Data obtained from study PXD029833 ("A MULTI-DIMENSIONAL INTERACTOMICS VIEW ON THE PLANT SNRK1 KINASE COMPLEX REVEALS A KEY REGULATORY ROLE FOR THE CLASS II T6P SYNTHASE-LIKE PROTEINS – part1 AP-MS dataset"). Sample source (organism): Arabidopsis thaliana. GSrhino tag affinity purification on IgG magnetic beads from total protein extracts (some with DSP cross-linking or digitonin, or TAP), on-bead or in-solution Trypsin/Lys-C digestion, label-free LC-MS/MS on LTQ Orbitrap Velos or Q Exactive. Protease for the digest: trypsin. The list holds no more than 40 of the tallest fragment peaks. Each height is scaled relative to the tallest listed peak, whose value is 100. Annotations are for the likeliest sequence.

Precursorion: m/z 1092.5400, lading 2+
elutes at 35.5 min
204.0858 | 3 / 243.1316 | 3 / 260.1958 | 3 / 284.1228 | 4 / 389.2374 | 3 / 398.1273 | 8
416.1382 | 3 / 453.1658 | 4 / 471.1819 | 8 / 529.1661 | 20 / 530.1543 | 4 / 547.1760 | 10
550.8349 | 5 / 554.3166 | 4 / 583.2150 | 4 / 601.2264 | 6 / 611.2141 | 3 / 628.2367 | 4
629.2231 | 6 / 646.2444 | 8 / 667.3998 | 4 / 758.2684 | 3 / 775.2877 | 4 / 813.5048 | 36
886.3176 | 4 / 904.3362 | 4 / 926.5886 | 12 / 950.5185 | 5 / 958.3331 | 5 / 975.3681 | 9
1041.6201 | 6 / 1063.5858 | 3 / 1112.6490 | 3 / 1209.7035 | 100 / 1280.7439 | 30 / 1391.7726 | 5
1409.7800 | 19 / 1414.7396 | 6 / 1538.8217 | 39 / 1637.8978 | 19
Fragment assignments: 260.1958 is y2 +LK; 389.2374 is y3 +E; 813.5048 is y7; 926.5886 is y8 +I; 1041.6201 is y9 +D; 1112.6490 is y10 +A; 1209.7035 is y11 +P; 1280.7439 is y12 +A; 1409.7800 is y13 +E; 1538.8217 is y14 +E; 1637.8978 is y15 +V; 416.1382 is b4; 547.1760 is b5 +M; 646.2444 is b6 +V; 775.2877 is b7 +E; 904.3362 is b8 +E; 975.3681 is b9 +A; 1391.7726 is y13-18; 398.1273 is b4-18; 529.1661 is b5-18; 530.1543 is b5-17; 628.2367 is b6-18; 629.2231 is b6-17; 758.2684 is b7-17; 886.3176 is b8-18; 958.3331 is b9-17; 243.1316 is int. LE; 284.1228 is int. PAD; 554.3166 is int. PTLLE; 667.3998 is int. PTLLEL
Proposed sequence: EGDNMVEEAPADIPTLLELK (prob. 0.99)
Formula: C94H154N22O35S; Theoretical neutral mass: 2183.0668 Da; Error: -0.6 ppm; Bonds covered: 12 of 19; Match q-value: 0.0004; Stretches of unproven order: E1-N4, P14-L17, L19-K20